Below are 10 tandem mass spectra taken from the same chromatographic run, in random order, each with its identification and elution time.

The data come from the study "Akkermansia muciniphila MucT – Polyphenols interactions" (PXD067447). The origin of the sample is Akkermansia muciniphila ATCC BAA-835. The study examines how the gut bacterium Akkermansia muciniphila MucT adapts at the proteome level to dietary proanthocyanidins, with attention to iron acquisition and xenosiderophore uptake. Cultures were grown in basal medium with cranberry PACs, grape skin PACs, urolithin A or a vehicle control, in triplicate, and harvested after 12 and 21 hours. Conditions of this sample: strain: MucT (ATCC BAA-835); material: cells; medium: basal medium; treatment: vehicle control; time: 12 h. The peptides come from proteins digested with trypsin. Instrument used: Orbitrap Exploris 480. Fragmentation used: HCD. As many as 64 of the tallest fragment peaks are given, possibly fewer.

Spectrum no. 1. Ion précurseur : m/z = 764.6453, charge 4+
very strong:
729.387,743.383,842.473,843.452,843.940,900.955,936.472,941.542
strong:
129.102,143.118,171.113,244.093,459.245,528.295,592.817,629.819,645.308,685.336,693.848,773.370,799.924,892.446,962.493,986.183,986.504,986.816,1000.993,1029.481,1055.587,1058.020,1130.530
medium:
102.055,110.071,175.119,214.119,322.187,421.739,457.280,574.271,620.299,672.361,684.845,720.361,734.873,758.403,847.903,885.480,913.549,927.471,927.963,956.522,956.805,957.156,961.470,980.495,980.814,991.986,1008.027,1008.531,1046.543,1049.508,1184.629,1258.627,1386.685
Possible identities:
- VASSRLDIVNEADSLVQKTQQQADHFR (near certain)
Fragment annotation:
102.055 → immonium E
110.071 → immonium H
143.118 → a2
171.113 → b2
175.119 → y1
214.119 → internal-VN
244.093 → internal-NE
322.187 → y2
421.739 → b8²⁺
457.280 → internal-VQKT
459.245 → y3
528.295 → b10²⁺
574.271 → y4
592.817 → b11²⁺
629.819 → y10²⁺
645.308 → y5
684.845 → y11-H2O²⁺
685.336 → y11-NH3²⁺
693.848 → y11²⁺
720.361 → b14-H2O²⁺
729.387 → b7
734.873 → y12-NH3²⁺
743.383 → y12²⁺
773.370 → y6
799.924 → y13²⁺
842.473 → b8
892.446 → y15-NH3²⁺
900.955 → y15²⁺
913.549 → a9
927.471 → y16-H2O²⁺
927.963 → y16-NH3²⁺
936.472 → y16²⁺
941.542 → b9
962.493 → y25³⁺
991.986 → y17-H2O²⁺
1000.993 → y17²⁺
1029.481 → y8
1049.508 → y18-NH3²⁺
1055.587 → b10
1058.020 → y18²⁺
1130.530 → y9
1184.629 → b11
1258.627 → y10
1386.685 → y11
RT: 36.2 min

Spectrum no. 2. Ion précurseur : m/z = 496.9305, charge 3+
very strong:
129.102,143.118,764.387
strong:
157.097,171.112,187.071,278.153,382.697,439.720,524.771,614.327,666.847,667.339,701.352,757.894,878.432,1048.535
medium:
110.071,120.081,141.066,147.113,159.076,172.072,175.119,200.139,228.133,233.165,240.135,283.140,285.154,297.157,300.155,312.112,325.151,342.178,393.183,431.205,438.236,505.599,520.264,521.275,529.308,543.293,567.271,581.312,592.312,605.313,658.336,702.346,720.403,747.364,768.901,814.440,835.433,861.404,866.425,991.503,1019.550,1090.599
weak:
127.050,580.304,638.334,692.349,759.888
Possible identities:
- GVGNLGLNPFNCKR (near certain)
Fragment annotation:
120.081 → immonium F
129.102 → a2
143.118 → internal-LG-CO
157.097 → b2
171.112 → internal-LG
172.072 → internal-GN
175.119 → y1
200.139 → internal-NL-CO
228.133 → internal-NL
285.154 → internal-GNL
342.178 → internal-GNLG
382.697 → y6²⁺
431.205 → y7-NH3²⁺
439.720 → y7²⁺
520.264 → y4
524.771 → y9²⁺
581.312 → y10²⁺
638.334 → y11²⁺
658.336 → y12-NH3²⁺
666.847 → y12²⁺
667.339 → y5
747.364 → y6-NH3
764.387 → y6
861.404 → y7-NH3
878.432 → y7
1048.535 → y9
RT: 28.6 min

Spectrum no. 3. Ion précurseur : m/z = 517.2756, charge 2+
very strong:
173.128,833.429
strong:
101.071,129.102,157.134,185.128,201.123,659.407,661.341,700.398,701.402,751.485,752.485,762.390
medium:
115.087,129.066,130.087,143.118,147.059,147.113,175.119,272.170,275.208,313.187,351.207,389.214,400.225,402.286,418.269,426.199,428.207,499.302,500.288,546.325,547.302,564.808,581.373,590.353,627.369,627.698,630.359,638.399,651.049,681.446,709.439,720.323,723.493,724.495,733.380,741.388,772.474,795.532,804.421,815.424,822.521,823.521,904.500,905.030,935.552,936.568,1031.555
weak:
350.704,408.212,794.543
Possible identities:
- TVATNFQPR (near certain)
Fragment annotation:
101.071 → immonium Q
173.128 → a2
175.119 → y1
201.123 → b2
272.170 → y2
400.225 → y3
408.212 → y7-H2O²⁺
547.302 → y4
661.341 → y5
762.390 → b7
815.424 → y7-H2O
833.429 → y7
RT: 15.5 min

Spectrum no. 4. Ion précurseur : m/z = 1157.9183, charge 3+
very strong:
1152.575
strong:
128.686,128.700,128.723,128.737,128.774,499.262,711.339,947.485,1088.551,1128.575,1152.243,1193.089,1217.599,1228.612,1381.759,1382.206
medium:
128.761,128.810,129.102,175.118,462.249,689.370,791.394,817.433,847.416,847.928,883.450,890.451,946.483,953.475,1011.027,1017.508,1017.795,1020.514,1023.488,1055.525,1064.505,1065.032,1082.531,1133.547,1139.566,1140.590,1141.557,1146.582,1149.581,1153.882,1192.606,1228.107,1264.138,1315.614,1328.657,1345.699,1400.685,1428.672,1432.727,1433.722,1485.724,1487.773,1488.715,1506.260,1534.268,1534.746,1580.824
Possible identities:
- RAAAEPDNKELQEQLAQFSKEAAEQQVALCR (near certain)
Fragment annotation:
175.118 → y1
462.249 → y4
499.262 → b5
689.370 → y6
711.339 → b7
817.433 → y7
847.416 → b15²⁺
946.483 → y8
953.475 → b9
1017.508 → y9
1020.514 → b18²⁺
1055.525 → b19-NH3²⁺
1064.505 → b10-H2O
1082.531 → b10
1088.551 → y10
1152.243 → prec-NH3³⁺
1152.575 → prec-NH3³⁺ 13C
1192.606 → b21²⁺
1217.599 → y11
1228.107 → b22²⁺
1228.612 → b22²⁺ 13C
1328.657 → y12-NH3
1345.699 → y12
1432.727 → y13
1433.722 → y13 13C
RT: 36.4 min

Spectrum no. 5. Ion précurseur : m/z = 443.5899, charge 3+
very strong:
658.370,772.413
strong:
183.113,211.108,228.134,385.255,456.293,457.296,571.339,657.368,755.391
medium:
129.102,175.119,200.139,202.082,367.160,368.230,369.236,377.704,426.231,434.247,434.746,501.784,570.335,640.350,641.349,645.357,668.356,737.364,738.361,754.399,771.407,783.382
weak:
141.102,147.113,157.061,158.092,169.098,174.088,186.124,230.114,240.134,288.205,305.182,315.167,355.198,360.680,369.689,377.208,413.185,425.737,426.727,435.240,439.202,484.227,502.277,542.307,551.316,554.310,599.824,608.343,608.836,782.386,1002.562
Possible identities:
- INVTQKPSGVSAK (near certain)
Fragment annotation:
129.102 → y1-H2O
147.113 → y1
200.139 → a2
211.108 → b2-NH3
228.134 → b2
305.182 → y3
425.737 → b8-H2O²⁺
426.231 → b8-NH3²⁺
434.746 → b8²⁺
501.784 → y10²⁺
542.307 → y11-H2O²⁺
551.316 → y11²⁺
599.824 → y12-NH3²⁺
608.343 → y12²⁺
645.357 → y7
1002.562 → y10
RT: 10.2 min

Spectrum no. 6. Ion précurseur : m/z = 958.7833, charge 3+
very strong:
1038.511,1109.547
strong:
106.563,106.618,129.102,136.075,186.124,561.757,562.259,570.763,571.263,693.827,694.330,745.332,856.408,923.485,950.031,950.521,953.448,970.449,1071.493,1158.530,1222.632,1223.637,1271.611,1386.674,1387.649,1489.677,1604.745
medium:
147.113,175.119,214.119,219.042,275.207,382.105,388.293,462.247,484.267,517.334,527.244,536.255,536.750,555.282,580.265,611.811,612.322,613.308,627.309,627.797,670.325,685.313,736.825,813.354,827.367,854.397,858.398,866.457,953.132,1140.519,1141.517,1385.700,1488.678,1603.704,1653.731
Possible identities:
- NVNREGWNTSIDCYLADGGYEELKK (near certain)
Fragment annotation:
129.102 → y1-H2O
136.075 → immonium Y
147.113 → y1
186.124 → a2
214.119 → b2
219.042 → internal-DC
275.207 → y2
382.105 → internal-DCY
388.293 → y3
462.247 → y8²⁺
484.267 → b4
517.334 → y4
527.244 → b9-H2O²⁺
536.255 → b9²⁺
555.282 → y10²⁺
570.763 → b10-H2O²⁺
571.263 → b10-NH3²⁺
611.811 → y11²⁺
613.308 → b5
627.309 → b11-H2O²⁺
627.797 → b11-NH3²⁺
670.325 → b6
685.313 → b12-NH3²⁺
693.827 → b12²⁺
694.330 → b12²⁺ 13C
736.825 → b13-NH3²⁺
745.332 → b13²⁺
856.408 → b7
866.457 → y7
923.485 → y8
970.449 → b8
1038.511 → y9
1071.493 → b9
1109.547 → y10
1140.519 → b10-H2O
1141.517 → b10-NH3
1158.530 → b10
1222.632 → y11
1223.637 → y11 13C
1271.611 → b11
1385.700 → y12
1488.678 → y13
1489.677 → b13
1603.704 → y14
RT: 32.8 min

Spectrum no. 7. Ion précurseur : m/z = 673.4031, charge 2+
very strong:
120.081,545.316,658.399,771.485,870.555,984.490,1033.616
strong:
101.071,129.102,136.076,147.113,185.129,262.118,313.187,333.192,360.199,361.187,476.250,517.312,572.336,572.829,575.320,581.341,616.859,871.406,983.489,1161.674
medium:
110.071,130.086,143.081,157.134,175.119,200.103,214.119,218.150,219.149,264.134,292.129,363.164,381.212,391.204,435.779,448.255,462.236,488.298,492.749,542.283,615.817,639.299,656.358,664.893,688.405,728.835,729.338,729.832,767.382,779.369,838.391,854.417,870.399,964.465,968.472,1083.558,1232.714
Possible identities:
- IAQYVLLGKGGAR (near certain)
Fragment annotation:
101.071 → immonium Q
136.076 → immonium Y
157.134 → a2
175.119 → y1
185.129 → b2
200.103 → internal-AQ
264.134 → internal-QY-CO
292.129 → internal-QY
313.187 → b3
360.199 → y4
363.164 → internal-AQY
435.779 → y9²⁺
448.255 → a4
462.236 → internal-AQYV
476.250 → b4
488.298 → y5
517.312 → y10²⁺
545.316 → y6
572.829 → y11-NH3²⁺
575.320 → b5
581.341 → y11²⁺
616.859 → y12²⁺
658.399 → y7
664.893 → prec-NH3²⁺
688.405 → b6
771.485 → y8
870.555 → y9
1033.616 → y10
1161.674 → y11
1232.714 → y12
Likely also present: GGFVICKEEYAK (2+, m/z 672.33): y1 147.113, y2 218.150, b3 262.118, b4 361.187, y3 381.212, y5 639.299, y7 870.399, y8 983.489
RT: 22.0 min

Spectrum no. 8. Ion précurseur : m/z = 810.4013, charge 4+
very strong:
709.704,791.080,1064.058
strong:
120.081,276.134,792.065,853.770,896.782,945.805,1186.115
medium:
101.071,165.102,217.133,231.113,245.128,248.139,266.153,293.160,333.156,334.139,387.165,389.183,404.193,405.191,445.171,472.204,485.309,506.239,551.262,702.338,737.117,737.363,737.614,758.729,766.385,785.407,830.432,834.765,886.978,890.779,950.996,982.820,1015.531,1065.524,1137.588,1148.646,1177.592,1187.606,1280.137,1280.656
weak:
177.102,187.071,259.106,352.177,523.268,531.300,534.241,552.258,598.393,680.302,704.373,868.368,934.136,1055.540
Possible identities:
- AGFQFEGMPFPEQLKKVQAAMAEGDERAR (near certain)
Fragment annotation:
101.071 → a2
120.081 → immonium F
187.071 → internal-EG
217.133 → internal-PF-CO
245.128 → internal-PF
248.139 → a3
266.153 → y4²⁺
276.134 → b3
333.156 → internal-GFQ
334.139 → internal-FEG
352.177 → y6²⁺
387.165 → b4-NH3
404.193 → b4
523.268 → a5
531.300 → y4
534.241 → b5-NH3
551.262 → b5
680.302 → b6
702.338 → y13²⁺
709.704 → y19³⁺
758.729 → y20³⁺
766.385 → y14²⁺
791.080 → y21³⁺
830.432 → y15²⁺
834.765 → y22³⁺
853.770 → y23³⁺
868.368 → b8
886.978 → y16²⁺
896.782 → y24³⁺
945.805 → y25³⁺
950.996 → y17²⁺
1015.531 → y18²⁺
1055.540 → y19-NH3²⁺
1064.058 → y19²⁺
1137.588 → y20²⁺
1177.592 → y21-NH3²⁺
1186.115 → y21²⁺
1280.137 → y23²⁺
RT: 39.8 min

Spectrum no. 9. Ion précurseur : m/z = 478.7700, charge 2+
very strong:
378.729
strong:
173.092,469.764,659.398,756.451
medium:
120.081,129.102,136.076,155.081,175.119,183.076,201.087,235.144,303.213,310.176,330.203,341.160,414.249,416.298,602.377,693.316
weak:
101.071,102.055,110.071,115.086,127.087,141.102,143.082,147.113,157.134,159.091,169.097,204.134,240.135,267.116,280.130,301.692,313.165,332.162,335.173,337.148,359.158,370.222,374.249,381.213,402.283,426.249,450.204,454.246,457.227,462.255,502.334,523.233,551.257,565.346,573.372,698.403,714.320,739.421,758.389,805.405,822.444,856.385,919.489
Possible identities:
- EAPGWIKR (near certain)
Fragment annotation:
102.055 → a1
127.087 → internal-PG-CO
141.102 → internal-AP-CO
155.081 → internal-PG
159.091 → immonium W
169.097 → internal-AP
173.092 → a2
175.119 → y1
183.076 → b2-H2O
201.087 → b2
280.130 → b3-H2O
301.692 → y4²⁺
303.213 → y2
330.203 → y5²⁺
337.148 → b4-H2O
341.160 → internal-PGW
378.729 → y6²⁺
414.249 → y7²⁺
416.298 → y3
454.246 → internal-PGWI
469.764 → prec-H2O²⁺
523.233 → b5-H2O
602.377 → y4
659.398 → y5
739.421 → y6-NH3
756.451 → y6
RT: 14.8 min

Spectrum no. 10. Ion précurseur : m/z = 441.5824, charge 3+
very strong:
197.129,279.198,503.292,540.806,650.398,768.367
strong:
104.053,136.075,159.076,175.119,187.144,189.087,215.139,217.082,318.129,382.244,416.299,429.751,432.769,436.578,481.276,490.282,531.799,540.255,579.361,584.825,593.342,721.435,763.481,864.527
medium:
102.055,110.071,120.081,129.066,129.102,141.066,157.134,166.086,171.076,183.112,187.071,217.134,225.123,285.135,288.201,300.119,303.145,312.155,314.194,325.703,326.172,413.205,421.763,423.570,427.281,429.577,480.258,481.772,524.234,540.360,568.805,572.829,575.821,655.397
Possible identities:
- ELTDTLAYKIR (near certain)
Fragment annotation:
102.055 → a1
136.075 → immonium Y
175.119 → y1
189.087 → internal-TD-CO
215.139 → a2
217.082 → internal-TD
225.123 → b2-H2O
288.201 → y2
300.119 → internal-TDT-H2O
318.129 → internal-TDT
325.703 → y5²⁺
326.172 → b3-H2O
382.244 → y6²⁺
416.299 → y3
432.769 → y7²⁺
481.276 → y8-H2O²⁺
481.772 → y8-NH3²⁺
490.282 → y8²⁺
531.799 → y9-H2O²⁺
540.806 → y9²⁺
579.361 → y4
650.398 → y5
763.481 → y6
864.527 → y7
RT: 25.2 min